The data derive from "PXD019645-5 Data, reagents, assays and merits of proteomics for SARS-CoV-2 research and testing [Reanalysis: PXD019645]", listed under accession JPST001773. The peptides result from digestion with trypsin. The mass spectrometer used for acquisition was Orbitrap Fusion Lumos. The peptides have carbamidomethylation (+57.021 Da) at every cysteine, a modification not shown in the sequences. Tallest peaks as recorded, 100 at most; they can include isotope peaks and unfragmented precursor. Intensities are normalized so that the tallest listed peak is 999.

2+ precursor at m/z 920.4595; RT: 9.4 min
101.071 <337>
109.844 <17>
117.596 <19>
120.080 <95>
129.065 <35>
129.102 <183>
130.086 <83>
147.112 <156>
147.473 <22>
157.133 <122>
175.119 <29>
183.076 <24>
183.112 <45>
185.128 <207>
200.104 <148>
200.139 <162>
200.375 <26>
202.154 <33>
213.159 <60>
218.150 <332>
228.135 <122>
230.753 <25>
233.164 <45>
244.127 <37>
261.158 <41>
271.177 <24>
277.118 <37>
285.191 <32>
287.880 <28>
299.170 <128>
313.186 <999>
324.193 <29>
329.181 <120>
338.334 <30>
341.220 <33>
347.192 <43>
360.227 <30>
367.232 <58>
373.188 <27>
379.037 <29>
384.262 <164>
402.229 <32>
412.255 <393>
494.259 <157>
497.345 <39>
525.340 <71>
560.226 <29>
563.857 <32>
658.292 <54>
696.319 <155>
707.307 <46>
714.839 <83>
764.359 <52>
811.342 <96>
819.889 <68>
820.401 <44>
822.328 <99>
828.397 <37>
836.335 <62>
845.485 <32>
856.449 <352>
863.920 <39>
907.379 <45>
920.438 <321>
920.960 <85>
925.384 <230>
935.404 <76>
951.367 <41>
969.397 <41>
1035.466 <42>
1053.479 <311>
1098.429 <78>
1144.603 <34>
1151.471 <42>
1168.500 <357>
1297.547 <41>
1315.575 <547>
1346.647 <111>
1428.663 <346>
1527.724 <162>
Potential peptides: {"LAQVIFDKNDSDFEAK": 0.99}
Calculated mass: 1838.9050 Da
Error: -0.3 ppm
Intensity explained: 79%
Bonds covered: 14 of 15
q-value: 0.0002
Observed mass: 1838.904 Da
Order not fixed by the main ion series: S11-D12
Ions assigned:
y1+ 147.112
y2+ 218.150
y3+ 347.192
y4+ 494.259
y6+ 696.319
y7+ 811.342
y8+ 925.384
y9+ 1053.479
y10+ 1168.500
y11+ 1315.575
y11++ 658.292
y12+ 1428.663
y12++ 714.839
y13+ 1527.724
y13++ 764.359
y14++ 828.397
y15++ 863.920
b2+ 185.128
b3+ 313.186
b4+ 412.255
b5+ 525.340
b10+ 1144.603
b12+ 1346.647
y1-H2O+ 129.102
y1-NH3+ 130.086
y2-H2O+ 200.139
y3-H2O+ 329.181
y8-H2O+ 907.379
y9-H2O+ 1035.466
y10-NH3+ 1151.471
y14-NH3++ 819.889
a2+ 157.133
a3+ 285.191
a4+ 384.262
a5+ 497.345
int(AQ) 200.104
int(VI) 213.159
int(QV) 228.135
int(IF-CO) 233.164
int(DK) 244.127
int(IF) 261.158
int(FE) 277.118
int(AQV) 299.170
int(QVI) 341.220
int(VIF) 360.227
immonium Q 101.071
immonium F 120.080